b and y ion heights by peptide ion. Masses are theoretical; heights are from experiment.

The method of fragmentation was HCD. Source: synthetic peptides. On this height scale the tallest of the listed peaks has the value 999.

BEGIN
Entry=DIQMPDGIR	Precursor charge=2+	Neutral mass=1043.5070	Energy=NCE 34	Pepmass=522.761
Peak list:
- 175.119   646 y1
- 229.118   240 b2
- 279.156   190 y5^2
- 288.203   70 y2
- 345.224   485 y3
- 357.177   236 b3
- 460.251   51 y4
- 488.217   21 b4
- 557.304   999 y5
- 688.345   496 y6
- 816.403   357 y7
- 929.487   120 y8
END

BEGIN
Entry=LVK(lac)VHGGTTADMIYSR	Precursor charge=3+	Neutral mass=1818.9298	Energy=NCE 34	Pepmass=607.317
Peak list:
- 175.119   398 y1
- 213.160   175 b2
- 262.151   132 y2
- 413.276   121 b3
- 425.214   999 y3
- 538.298   872 y4
- 576.306   79 b11^2
- 654.804   539 y12^2
- 669.339   813 y5
- 763.446   71 b7
- 784.366   669 y6
- 804.396   561 y14^2
- 853.930   304 y15^2
- 855.403   354 y7
- 956.451   160 y8
- 1057.498   102 y9
- 1114.520   196 y10
- 1151.605   326 b11
- 1171.541   532 y11
- 1282.646   93 b12
- 1308.600   221 y12
END

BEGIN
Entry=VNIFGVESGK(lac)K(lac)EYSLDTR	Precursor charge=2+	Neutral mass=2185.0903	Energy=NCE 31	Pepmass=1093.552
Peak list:
- 175.119   639 y1
- 214.119   999 b2
- 276.167   534 y2
- 327.203   659 b3
- 391.194   205 y3
- 474.271   24 b4
- 504.278   190 y4
- 531.293   112 b5
- 552.290   13 b10^2
- 591.310   416 y5
- 630.361   205 b6
- 642.328   115 y9^2
- 652.348   10 b11^2
- 754.373   209 y6
- 828.410   91 y13^2
- 846.436   34 b8
- 856.921   39 y14^2
- 883.416   305 y7
- 930.455   114 y15^2
- 986.997   36 y16^2
- 1083.532   212 y8
- 1103.573   70 b10
- 1283.648   220 y9
- 1303.689   144 b11
- 1340.669   125 y10
- 1427.701   426 y11
- 1556.744   277 y12
- 1655.812   36 y13
- 1712.834   179 y14
- 1859.902   179 y15
END